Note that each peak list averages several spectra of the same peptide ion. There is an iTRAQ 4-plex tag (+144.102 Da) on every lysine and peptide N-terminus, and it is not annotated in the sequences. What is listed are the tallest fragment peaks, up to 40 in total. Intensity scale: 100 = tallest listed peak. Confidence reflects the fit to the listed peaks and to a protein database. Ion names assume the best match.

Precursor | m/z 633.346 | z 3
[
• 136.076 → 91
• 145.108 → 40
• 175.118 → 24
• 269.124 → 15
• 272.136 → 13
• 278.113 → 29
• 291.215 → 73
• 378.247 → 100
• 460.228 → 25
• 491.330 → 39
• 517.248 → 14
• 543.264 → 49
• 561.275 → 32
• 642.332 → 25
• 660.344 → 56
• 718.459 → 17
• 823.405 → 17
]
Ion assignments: 291.215 y1, 378.247 y2, 491.330 y3, 718.459 y6, 460.228 b3, 561.275 b4, 660.344 b5, 823.405 b6, 543.264 b4-H2O, 642.332 b5-H2O, 278.113 int YN, 136.076 imm. Y, 145.108 intact tag
Suggested sequence: SNNTVYNATAGGIISK (0.99)
Molecular formula: C76[13C]6H136N22[15N]2O27 | Theoretical neutral mass: 1897.0149 Da | Bond coverage: 8 of 15 | Protein match: Cytochrome f (petA, P56771) | Protein positions: 201-216 | Protein's organism: Arabidopsis thaliana | Residues whose order the peaks leave open: S1-N3, N7-A10, G11-I13

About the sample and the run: Species of origin: Arabidopsis thaliana. Which fragmentation method? HCD.